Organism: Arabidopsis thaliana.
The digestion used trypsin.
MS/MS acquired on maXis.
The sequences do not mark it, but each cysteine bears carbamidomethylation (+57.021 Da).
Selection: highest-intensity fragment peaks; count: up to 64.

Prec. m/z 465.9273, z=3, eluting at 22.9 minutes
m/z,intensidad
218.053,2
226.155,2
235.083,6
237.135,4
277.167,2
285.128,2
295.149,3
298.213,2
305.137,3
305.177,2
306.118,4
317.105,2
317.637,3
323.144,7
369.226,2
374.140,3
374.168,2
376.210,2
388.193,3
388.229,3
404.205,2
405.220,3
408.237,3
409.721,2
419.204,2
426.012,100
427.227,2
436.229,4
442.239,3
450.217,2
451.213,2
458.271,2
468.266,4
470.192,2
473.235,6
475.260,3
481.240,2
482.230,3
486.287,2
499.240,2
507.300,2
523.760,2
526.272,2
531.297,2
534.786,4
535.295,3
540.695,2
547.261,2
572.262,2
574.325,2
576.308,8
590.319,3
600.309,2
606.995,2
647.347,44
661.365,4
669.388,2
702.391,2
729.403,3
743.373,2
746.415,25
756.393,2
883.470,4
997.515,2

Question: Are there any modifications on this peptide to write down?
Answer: No modification to report.

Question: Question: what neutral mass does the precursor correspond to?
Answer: Computed: 1394.760 Da. Method: (m/z − 1.00728) × 3.

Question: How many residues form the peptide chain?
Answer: 13 residues long.

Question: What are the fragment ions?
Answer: internal-LLA (298.21), internal-ANH (323.14), internal-ATSN (374.17), y3 (388.23), internal-LANH (436.23), y8^2+ (442.24), y4 (475.26), y10-17^2+ (526.27), y10^2+ (534.79), y5 (576.31), y6 (647.35), y7 (746.42), y8 (883.47), y9 (997.52)

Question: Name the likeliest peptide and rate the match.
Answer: TLLANHVATSNVR, 99%

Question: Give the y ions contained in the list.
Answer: y3, y4, y5, y6, y7, y8, y9 and y10.

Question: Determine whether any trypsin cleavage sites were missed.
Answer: No, none.

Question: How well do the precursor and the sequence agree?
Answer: The expected m/z is 465.9283, making the error -2.1 ppm.